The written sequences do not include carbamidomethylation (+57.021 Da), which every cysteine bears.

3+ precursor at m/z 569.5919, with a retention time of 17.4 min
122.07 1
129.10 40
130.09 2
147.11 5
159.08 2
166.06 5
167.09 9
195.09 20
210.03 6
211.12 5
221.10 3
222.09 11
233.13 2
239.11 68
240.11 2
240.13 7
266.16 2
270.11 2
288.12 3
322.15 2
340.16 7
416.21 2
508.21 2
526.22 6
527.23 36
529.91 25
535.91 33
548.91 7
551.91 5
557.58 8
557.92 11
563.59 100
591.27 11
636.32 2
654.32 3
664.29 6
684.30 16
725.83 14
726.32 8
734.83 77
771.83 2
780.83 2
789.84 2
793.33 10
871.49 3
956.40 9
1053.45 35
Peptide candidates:
* THTGEKPYT(-h2o)CSVCGK (0.50)
* THTGEKPYTCS(-h2o)VCGK (0.40)
The peaks do not settle the modification site.
Source protein: Zinc finger protein 8 (ZNF8, P17098)
Position in protein: 362-376
Protein's organism: Homo sapiens
Precursor neutral mass: 1705.754 Da
What each peak is (top candidate): y1 +K 147.11; y7 793.33; y8 +Y 956.40; y9 +P 1053.45; y9^2+ 527.23; y10^2+ +K 591.27; y12^2+ +GE 684.30; y13^2+ +T 734.83; y14^3+ +H 535.91; b2 +TH 239.11; b3 +T 340.16; b5 +GE 526.22; b6 +K 654.32; b14^2+ 780.83; y1-H2O 129.10; y1-NH3 130.09; y13-H2O^2+ 725.83; y13-NH3^2+ 726.32; b2-H2O 221.10; b3-H2O 322.15; b5-H2O 508.21; b6-H2O 636.32; b14-H2O^2+ 771.83; a2 211.12; precursor-H2O^3+ 563.59; internal TG 159.08; internal TGE-H2O 270.11; internal TGE 288.12; internal TGEK 416.21

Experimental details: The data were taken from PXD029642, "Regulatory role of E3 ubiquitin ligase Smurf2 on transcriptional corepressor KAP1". Organism(s): Homo sapiens. Sample conditions: strain: HEK293T; material: cells; genotype: FLAG-KAP1 overexpression. The sample was digested using trypsin. Run on Q Exactive, fragmented with HCD.